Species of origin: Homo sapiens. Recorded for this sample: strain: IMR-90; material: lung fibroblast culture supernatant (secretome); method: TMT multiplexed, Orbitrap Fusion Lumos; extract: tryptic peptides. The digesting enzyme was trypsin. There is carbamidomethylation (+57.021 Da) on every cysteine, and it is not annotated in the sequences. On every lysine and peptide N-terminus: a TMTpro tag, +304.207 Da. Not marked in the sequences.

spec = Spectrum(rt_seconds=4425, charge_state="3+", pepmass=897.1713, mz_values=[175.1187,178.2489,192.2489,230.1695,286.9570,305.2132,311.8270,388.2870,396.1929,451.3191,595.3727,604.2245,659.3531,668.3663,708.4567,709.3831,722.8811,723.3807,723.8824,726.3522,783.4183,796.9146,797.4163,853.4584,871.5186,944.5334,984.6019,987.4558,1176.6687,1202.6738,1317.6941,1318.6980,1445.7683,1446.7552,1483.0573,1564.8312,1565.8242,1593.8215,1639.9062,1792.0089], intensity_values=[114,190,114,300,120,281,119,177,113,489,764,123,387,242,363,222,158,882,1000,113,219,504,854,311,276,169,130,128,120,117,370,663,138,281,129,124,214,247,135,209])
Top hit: RPELTETADQFILYLGSK, probability 99%
PTMs: only the fixed ones; Chemical formula: C110[13C]14H199N25[15N]4O36; Theoretical neutral mass: 2688.4984 Da; Error: -2.3 ppm; Share of listed intensity explained: 58%; Cleavages seen: 9 of 17; Order not fixed by the main ion series: R1-A8, G16-S17
Assigned peaks: 305.2132 (cleaved tag), 451.3191 (y1), 595.3727 (y3), 659.3531 (b9 2+), 708.4567 (y4), 723.3807 (b10 2+), 723.8824 (b10 2+ 13C), 796.9146 (b11 2+), 797.4163 (b11 2+ 13C), 853.4584 (b12 2+), 871.5186 (y5), 984.6019 (y6), 1202.6738 (b8), 1317.6941 (b9)